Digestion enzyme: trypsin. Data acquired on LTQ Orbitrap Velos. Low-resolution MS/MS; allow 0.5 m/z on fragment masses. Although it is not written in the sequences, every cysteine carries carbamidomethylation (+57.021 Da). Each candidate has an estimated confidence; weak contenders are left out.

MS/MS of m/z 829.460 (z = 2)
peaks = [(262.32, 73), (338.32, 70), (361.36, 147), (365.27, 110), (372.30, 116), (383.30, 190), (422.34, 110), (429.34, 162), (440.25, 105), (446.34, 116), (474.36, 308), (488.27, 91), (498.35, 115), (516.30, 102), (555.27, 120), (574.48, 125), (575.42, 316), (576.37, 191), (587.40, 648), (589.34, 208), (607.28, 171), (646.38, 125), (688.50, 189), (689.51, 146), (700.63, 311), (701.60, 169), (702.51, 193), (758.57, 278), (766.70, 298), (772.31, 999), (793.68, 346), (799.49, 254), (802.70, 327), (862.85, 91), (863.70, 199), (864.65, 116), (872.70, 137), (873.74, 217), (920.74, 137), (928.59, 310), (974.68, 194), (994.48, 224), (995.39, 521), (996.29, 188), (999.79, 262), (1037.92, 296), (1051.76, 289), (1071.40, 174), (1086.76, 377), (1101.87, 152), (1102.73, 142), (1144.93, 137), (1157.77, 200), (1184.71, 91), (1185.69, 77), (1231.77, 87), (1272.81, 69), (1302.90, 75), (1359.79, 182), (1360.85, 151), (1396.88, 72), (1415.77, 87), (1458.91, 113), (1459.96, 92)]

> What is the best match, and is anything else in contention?
AQVSDASAEVLLLVSR - 99%

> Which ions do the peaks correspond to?
587.40 (y5), 1086.76 (y10), 700.63 (y6), 928.59 (y8), 474.36 (y4), 999.79 (y9), 799.49 (y7), 1157.77 (y11), 1359.79 (y13), 1071.40 (b11), 701.60 (y6 M+1), 1360.85 (y13 M+1), 361.36 (y3), 555.27 (b6-NH3), 1458.91 (y14), 1459.96 (y14 M+1), 1184.71 (b12), 1185.69 (b12 M+1), 262.32 (y2), 1396.88 (b14), 1272.81 (y12)

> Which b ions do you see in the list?
b11, b12 and b14.

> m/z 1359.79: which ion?
The annotation at m/z 1359.79 is y13, which stands for the last 13 residues (SDASAEVLLLVSR), charge 1+.

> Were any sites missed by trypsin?
No.

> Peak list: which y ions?
y2, y3, y4, y5, y6, y7, y8, y9, y10, y11, y12, y13 and y14.